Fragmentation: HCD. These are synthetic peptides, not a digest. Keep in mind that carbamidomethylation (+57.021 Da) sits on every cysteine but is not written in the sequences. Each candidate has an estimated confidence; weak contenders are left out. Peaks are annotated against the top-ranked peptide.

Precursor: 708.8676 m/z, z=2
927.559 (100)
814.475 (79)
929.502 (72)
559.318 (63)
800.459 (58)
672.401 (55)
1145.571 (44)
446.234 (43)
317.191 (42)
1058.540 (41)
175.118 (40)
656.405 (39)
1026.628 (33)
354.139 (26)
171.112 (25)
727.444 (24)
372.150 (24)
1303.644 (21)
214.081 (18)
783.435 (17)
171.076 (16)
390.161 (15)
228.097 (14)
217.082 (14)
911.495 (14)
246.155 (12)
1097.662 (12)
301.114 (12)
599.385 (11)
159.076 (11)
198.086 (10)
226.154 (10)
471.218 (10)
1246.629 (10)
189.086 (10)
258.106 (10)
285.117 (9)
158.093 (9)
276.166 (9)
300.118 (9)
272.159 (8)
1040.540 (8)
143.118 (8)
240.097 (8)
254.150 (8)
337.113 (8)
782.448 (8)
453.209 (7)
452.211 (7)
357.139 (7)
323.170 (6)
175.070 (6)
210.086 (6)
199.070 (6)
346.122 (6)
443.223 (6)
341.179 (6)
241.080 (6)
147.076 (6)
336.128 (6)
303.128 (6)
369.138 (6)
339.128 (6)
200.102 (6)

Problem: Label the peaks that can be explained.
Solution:
- y1 +R, 175.118
- y2 +A, 246.155
- y3 +A, 317.191
- y4 +E, 446.234
- y5 +L, 559.318
- y6 +L, 672.401
- y7 +Q, 800.459
- y8 +E, 929.502
- y9 +E, 1058.540
- y10 +S, 1145.571
- y11 +T, 1246.629
- y12 +G, 1303.644
- b2 +LG, 171.112
- b3 +T, 272.159
- y1-NH3, 158.093
- y7-H2O, 782.448
- y7-NH3, 783.435
- y8-H2O, 911.495
- y9-H2O, 1040.540
- b3-H2O, 254.150
- b4-H2O, 341.179
- a2, 143.118
- int GT, 159.076
- int TS-H2O, 171.076
- int TS, 189.086
- int SE-H2O, 199.070
- int SE, 217.082
- int EQ-H2O, 240.097
- int EQ, 258.106
- int SEE, 346.122

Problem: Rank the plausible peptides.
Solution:
1) LGTSEEQLLEAAR - very strong, 99%

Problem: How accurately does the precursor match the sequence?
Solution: Using the theoretical m/z of 708.8701, one obtains an error of -3.5 ppm.

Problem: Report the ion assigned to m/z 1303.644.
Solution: The ion y12 accounts for m/z 1303.644: the last 12 residues (GTSEEQLLEAAR), charge 1+.

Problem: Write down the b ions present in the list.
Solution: b2 and b3.

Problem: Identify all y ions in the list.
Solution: y1, y2, y3, y4, y5, y6, y7, y8, y9, y10, y11 and y12.